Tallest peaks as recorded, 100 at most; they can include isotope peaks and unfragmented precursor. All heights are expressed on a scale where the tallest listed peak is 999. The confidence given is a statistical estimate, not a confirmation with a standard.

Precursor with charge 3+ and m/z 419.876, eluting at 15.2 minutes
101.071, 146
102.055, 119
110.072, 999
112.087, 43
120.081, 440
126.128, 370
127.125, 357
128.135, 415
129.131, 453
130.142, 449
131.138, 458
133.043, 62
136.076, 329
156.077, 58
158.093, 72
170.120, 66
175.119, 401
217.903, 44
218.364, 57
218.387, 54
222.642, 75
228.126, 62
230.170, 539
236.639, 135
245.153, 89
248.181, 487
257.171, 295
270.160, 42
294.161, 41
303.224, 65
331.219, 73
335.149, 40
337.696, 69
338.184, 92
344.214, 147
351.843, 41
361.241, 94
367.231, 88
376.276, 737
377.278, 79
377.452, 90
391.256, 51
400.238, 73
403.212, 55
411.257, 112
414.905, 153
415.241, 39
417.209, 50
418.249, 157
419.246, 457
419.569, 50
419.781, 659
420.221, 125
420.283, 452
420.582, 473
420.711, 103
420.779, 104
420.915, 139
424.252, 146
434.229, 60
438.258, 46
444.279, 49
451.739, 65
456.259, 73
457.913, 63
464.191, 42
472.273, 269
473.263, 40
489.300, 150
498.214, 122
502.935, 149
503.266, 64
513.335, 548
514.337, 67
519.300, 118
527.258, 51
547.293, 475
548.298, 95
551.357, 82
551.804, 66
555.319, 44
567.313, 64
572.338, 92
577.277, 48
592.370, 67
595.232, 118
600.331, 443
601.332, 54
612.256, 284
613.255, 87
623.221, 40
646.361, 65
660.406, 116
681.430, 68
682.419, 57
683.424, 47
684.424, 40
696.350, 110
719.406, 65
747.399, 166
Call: (+229.16)-TSEVNC(+57.02)YR
ID confidence: 0.99
Other candidates: none found
Mods: a TMT 6/10/11-plex tag on the N-terminus and carbamidomethylation on C6; Intensity explained: 35%; Backbone bonds with an ion: 7 of 7; Order taken from the database: none
Identified fragments: 102.055 imm(E), 112.087 imm(R-NH3), 126.128 tag reporter, 127.125 tag reporter, 128.135 tag reporter, 129.131 tag reporter, 130.142 tag reporter, 131.138 tag reporter, 133.043 imm(C(cam)), 136.076 imm(Y), 158.093 y1-NH3+, 175.119 y1+, 230.170 cleaved tag, 303.224 a1+, 331.219 b1+, 338.184 y2+, 400.238 b2-H2O+, 418.249 b2+, 498.214 y3+, 519.300 a3+, 547.293 b3+, 548.298 b3+ iso1, 595.232 y4-NH3+, 612.256 y4+, 613.255 y4+ iso1, 646.361 b4+

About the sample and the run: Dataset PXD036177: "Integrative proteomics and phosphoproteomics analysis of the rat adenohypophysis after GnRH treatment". The biological material was derived from Rattus norvegicus. Sample details: material: adenohypophysis; multiplexed conditions: negative control and GnRH (gonadorelin) treated. For digestion, trypsin was used. Fragment spectra were generated by HCD and measured on Q Exactive HF.